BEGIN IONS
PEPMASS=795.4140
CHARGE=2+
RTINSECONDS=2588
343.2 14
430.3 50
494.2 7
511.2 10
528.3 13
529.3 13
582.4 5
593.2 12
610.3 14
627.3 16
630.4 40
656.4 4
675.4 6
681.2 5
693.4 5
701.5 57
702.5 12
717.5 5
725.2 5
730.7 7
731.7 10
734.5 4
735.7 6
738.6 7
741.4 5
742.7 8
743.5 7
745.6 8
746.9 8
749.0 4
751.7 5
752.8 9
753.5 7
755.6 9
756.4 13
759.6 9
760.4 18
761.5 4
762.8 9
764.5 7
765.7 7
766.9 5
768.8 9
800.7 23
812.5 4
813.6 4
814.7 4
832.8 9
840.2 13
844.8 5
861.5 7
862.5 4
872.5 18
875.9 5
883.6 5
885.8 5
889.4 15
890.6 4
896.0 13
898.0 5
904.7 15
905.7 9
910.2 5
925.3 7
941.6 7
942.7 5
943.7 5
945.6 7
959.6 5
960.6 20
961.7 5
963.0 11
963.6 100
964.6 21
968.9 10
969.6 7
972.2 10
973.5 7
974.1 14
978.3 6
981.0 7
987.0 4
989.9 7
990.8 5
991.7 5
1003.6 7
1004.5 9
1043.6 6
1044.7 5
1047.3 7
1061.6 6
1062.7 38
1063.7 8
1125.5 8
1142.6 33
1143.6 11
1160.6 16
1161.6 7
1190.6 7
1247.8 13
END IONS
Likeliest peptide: AVDNQVYVATVSPAR
Confidence in the match: 0.99
Also possible: none close
Chemical formula: C69H112N20O23
Theoretical neutral mass: 1588.8209 Da
Backbone bonds with an ion: 8 of 14
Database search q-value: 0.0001
Protein: omega-amidase (NIT2, A0A8V0XVD3)
Position in protein: 209-223
Neutral mass: 1588.813 Da
Order not fixed by the main ion series: A1-Q5, P13-R15
Labelled peaks: 343.2: y3; 430.3: y4; 511.2: b5-NH3; 528.3: b5; 610.3: b6-NH3; 627.3: b6; 630.4: y6; 701.5: y7; 702.5: y7 iso1; 800.7: y8; 861.5: a8; 872.5: b8-NH3; 889.4: b8; 890.6: b8 iso1; 945.6: y9-H2O; 960.6: b9; 961.7: b9 iso1; 963.6: y9; 964.6: y9 iso1; 1043.6: b10-H2O; 1061.6: b10; 1062.7: y10; 1063.7: y10 iso1; 1142.6: b11-H2O; 1160.6: b11; 1161.6: b11 iso1; 1247.8: b12

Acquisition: This one is from Gallus gallus. Recorded for this sample: material: spermatozoa. The enzyme used for digestion was trypsin. The instrument in this experiment was LTQ Orbitrap Velos. The fragment scans are low resolution (about ±0.5 m/z).